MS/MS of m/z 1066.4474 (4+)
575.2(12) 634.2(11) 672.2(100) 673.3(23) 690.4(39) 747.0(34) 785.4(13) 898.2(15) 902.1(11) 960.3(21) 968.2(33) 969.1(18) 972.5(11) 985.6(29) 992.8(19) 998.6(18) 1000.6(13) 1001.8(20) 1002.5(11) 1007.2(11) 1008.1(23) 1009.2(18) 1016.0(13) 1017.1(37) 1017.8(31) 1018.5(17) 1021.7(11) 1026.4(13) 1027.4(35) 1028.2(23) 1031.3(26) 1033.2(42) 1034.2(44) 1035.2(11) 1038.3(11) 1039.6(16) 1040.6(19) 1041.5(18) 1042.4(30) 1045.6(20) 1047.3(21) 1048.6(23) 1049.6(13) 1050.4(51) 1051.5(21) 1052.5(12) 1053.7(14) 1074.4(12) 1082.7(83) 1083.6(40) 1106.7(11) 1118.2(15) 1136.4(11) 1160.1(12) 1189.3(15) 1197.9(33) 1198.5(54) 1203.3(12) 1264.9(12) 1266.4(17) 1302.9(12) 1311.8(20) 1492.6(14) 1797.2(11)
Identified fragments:
ion	m/z
y5	575.2
y6	672.2
y7	785.4
y9	1026.4
y18²⁺	985.6
y19²⁺	1034.2
y20²⁺	1082.7
y21²⁺	1118.2
b8	1074.4
y6 iso1	673.3
Shortlist:
- DC(+57.02)FPYNNYPDS(+79.97)DDDTEAPPPYSPIGDDVQLLPTPSDR (0.30)
- DC(+57.02)FPY(+79.97)NNYPDSDDDTEAPPPYSPIGDDVQLLPTPSDR (0.25)
- DC(+57.02)FPYNNY(+79.97)PDSDDDTEAPPPYSPIGDDVQLLPTPSDR (0.20)
- DC(+57.02)FPYNNYPDSDDDT(+79.97)EAPPPYSPIGDDVQLLPTPSDR (0.10)
These differ only in where the modification sits.
Organism: Mus musculus; Measured neutral mass: 4261.760 Da

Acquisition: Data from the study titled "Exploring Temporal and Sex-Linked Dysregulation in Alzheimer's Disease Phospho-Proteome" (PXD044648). Species of origin: Mus musculus. Sample details: material: hippocampus; time: 9 months of age; extract: TiO2-enriched phosphopeptides. Peptides were produced with trypsin as the protease. Which instrument and fragmentation? LTQ Orbitrap Elite and CID. Fragment masses are of low resolution, good to about 0.5 m/z.